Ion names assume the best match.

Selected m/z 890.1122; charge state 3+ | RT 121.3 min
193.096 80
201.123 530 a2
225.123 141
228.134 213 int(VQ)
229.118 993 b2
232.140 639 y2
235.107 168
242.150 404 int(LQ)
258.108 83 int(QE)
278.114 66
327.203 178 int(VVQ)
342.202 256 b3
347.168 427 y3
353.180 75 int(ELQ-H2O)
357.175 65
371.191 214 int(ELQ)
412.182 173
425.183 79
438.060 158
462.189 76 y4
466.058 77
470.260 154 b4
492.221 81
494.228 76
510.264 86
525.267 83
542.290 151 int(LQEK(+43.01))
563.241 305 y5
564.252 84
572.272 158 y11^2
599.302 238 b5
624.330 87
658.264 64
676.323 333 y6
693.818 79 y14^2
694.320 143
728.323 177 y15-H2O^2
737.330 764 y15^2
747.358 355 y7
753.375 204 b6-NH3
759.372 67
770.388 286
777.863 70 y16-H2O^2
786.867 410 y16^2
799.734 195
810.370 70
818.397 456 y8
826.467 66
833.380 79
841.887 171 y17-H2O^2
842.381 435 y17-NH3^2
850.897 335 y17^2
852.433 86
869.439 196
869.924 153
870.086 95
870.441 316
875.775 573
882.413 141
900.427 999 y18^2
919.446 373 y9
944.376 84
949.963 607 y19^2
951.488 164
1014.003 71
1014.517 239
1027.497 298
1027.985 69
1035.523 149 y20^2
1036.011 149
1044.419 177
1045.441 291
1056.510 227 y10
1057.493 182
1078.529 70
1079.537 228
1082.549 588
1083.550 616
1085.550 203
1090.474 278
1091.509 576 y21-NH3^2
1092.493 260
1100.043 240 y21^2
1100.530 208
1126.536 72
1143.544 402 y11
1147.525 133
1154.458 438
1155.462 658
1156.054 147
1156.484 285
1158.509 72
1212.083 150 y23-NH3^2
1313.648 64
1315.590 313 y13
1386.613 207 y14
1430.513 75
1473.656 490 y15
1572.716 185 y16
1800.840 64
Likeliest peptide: VELQEK(+43.01)VVQVSAGDSHTAALTDDGR
Assignment confidence: secure, 99%
Next best: none
Mods: carbamylation on K6
Calculated monoisotopic mass: 2667.3100 Da
Precursor error: +1.8 ppm
Share of listed intensity explained: 57%
Bond coverage: 21 of 24
Protein: Regulator of chromosome condensation (RCC1, P18754)
Residues: 115-139
Observed mass: 2667.315 Da
Order not shown by the fragments: V1-E2, G13-D14, G24-R25

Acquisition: The sample originates from Homo sapiens. Sample conditions: strain: LoVo. Digestion enzyme: trypsin. Tandem mass spectra were obtained by HCD.